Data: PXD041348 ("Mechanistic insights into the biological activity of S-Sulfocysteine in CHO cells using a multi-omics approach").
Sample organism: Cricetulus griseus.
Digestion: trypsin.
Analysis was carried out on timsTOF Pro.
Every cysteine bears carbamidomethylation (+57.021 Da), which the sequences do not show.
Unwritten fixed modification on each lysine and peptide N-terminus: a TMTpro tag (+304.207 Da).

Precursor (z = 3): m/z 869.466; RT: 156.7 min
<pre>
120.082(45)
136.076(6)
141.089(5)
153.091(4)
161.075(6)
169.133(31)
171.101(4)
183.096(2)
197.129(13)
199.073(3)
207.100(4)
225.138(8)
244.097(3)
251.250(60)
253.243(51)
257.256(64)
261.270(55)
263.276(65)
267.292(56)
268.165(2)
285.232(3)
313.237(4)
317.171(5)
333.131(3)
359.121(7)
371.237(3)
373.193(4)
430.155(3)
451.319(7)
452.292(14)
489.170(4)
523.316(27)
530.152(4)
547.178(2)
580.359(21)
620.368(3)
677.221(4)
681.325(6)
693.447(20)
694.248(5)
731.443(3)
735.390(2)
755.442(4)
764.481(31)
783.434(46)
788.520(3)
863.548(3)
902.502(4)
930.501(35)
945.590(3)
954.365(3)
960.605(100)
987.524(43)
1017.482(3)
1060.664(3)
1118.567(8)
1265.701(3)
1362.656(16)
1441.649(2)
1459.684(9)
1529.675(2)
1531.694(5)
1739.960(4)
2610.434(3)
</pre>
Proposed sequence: FAPYFGMNEDAVPVAIEK (prob. 0.99)
PTMs: only the fixed ones | Chemical formula: C109[13C]14H186N22[15N]4O33S | Intensity explained: 47% | From protein: Carboxylic ester hydrolase (LOC100769145, A0A9J7FJ68) | Protein positions: 405-422 | Species: Cricetulus griseus | Stretches of unproven order: F1-A2, N8-V12
Peak annotations: immonium F at 120.08; immonium Y at 136.08; internal-VP-CO at 169.13; internal-VP at 197.13; internal-AVP at 268.17; internal-NED at 359.12; internal-NEDA at 430.16; y(1) at 451.32; b(2) at 523.32; y(2) at 580.36; b(3) at 620.37; y(3) at 693.45; a(4) at 755.44; y(4) at 764.48; b(4) at 783.43; y(5) at 863.55; a(5) at 902.50; b(5) at 930.50; y(6) at 960.61; b(6) at 987.52; b(7) at 1118.57